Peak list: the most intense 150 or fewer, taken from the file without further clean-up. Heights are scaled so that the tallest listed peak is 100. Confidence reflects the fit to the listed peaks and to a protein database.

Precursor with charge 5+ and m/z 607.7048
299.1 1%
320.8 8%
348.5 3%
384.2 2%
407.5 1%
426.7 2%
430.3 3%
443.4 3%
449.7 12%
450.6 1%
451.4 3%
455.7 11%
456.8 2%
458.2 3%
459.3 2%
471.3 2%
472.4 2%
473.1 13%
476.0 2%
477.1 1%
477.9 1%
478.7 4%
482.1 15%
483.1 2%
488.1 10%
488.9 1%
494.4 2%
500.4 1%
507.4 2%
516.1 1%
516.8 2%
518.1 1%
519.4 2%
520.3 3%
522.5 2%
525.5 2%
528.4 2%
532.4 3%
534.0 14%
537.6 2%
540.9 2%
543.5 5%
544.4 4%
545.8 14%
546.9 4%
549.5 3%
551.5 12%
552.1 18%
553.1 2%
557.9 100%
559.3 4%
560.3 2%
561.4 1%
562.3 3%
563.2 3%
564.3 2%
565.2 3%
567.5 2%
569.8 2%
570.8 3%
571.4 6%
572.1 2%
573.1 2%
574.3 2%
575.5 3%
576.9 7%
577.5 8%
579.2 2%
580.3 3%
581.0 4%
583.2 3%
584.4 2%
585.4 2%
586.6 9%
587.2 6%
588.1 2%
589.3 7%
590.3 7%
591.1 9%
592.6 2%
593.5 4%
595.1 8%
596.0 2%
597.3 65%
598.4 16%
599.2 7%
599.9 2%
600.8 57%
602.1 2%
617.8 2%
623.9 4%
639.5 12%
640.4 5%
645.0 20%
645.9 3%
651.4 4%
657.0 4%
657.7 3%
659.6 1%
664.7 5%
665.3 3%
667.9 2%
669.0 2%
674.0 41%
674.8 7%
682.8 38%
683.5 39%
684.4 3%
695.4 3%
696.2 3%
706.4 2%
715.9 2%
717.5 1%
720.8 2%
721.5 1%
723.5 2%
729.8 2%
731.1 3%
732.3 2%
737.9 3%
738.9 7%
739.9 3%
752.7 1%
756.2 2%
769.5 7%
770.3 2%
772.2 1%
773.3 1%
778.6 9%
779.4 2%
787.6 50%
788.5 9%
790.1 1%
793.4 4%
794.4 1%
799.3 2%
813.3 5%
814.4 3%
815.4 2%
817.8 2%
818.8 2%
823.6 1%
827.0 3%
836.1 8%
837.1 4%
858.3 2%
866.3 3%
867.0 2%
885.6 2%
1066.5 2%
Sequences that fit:
  PGSTAHPPHAIPNSPPSTPVPHSMPPSPSR: 0.90
Formula: C133H204N40O40S | Precursor mass error: -0.1 ppm | Share of listed intensity explained: 29% | Bond coverage: 7 of 29 | Residues the ladder does not order: P1-H6, P7-I11, P12-N13, P16-T18, P19-M24, P25-R30
Fragment matches:
mz,ion
320.8,y6++
645.0,y12++
787.6,y15++
836.1,y16++
557.9,y16+++
551.5,b6
534.0,b11++
639.5,b13++
682.8,b14++
488.1,b15+++
778.6,y15-H2O++

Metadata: The spectra come from Orbitrap Fusion ETD, and fragmentation was by CID. The fragment scans are low resolution (about ±0.5 m/z). The sample consists of synthetic peptides.